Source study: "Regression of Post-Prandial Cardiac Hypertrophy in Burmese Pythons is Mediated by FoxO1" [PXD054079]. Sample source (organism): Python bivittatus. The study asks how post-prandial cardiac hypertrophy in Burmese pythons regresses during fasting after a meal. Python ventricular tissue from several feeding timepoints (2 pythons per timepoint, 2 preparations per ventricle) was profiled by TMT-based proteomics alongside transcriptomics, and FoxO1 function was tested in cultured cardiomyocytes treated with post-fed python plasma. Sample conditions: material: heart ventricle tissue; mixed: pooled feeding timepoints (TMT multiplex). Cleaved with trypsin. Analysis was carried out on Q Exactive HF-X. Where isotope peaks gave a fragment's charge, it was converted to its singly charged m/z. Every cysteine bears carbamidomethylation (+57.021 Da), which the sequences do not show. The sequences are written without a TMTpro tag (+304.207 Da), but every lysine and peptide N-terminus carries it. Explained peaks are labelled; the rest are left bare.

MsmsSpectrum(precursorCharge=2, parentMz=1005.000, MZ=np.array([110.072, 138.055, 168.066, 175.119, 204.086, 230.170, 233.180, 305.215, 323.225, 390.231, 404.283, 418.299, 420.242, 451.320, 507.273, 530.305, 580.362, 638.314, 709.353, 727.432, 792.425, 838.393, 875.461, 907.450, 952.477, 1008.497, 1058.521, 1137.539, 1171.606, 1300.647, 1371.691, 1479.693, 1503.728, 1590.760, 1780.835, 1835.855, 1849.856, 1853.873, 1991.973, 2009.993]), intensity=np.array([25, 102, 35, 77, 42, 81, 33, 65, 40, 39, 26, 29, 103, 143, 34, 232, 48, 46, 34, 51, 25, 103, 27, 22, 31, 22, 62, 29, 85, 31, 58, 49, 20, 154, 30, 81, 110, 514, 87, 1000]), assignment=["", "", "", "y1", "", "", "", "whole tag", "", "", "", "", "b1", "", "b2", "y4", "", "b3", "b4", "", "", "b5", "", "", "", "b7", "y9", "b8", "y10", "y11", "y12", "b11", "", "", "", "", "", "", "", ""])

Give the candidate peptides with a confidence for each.
DSMAELGEQVDNLQR (very strong, 99%)

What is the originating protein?
Myosin heavy chain, cardiac muscle isoform isoform X3 (LOC103050634, A0A9F2QWV4), residues 1288 to 1302.